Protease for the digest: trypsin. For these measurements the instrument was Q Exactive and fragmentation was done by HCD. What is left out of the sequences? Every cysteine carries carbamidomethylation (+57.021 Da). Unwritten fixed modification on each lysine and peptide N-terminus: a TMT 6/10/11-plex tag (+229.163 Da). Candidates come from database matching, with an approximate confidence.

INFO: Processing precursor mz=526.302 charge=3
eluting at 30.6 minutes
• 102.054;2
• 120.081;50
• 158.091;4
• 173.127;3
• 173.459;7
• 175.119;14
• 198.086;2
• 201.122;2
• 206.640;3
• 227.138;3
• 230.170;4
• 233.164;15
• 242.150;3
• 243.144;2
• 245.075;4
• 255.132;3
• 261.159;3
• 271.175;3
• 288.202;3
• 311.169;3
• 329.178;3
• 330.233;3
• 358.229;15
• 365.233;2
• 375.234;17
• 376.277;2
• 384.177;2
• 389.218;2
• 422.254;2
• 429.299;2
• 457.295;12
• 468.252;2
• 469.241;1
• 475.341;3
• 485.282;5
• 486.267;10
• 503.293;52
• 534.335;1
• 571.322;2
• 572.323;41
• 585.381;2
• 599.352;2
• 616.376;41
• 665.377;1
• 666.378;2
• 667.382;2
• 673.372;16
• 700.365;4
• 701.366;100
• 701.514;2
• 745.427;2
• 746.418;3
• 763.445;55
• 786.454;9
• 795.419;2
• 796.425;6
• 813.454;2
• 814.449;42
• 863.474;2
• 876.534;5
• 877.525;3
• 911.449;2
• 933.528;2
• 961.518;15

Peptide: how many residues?
Peptide length = 11 residues.

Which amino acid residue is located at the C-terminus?
That is arginine (R).

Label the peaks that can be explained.
175.12	y(1)
288.20	y(2)
375.23	y(3)
503.29	y(4)
616.38	y(5)
763.45	y(6)
876.53	y(7)
358.23	b(1)
457.30	b(2)
572.32	b(3)
701.37	b(4)
814.45	b(5)
961.52	b(6)
158.09	y(1)-NH3
271.18	y(2)-NH3
485.28	y(4)-H2O
486.27	y(4)-NH3
243.14	y(4)-H2O^2
599.35	y(5)-NH3
745.43	y(6)-H2O
746.42	y(6)-NH3
330.23	a(1)
429.30	a(2)
673.37	a(4)
786.45	a(5)
933.53	a(6)
173.13	int(SI-CO)
201.12	int(SI)
233.16	int(IF-CO)
242.15	int(IQ)
245.08	int(DE)
261.16	int(IF)
389.22	int(FIQ)
102.05	E immonium
120.08	F immonium
230.17	whole tag

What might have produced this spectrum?
QVDEIFIQSIR (high, 99%)

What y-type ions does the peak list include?
y1, y2, y3, y4, y5, y6 and y7.

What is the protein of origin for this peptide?
GMP synthase [glutamine-hydrolyzing] (At1g63660, Q9CAD1), residues 435 to 445 (shared; other genes: 3).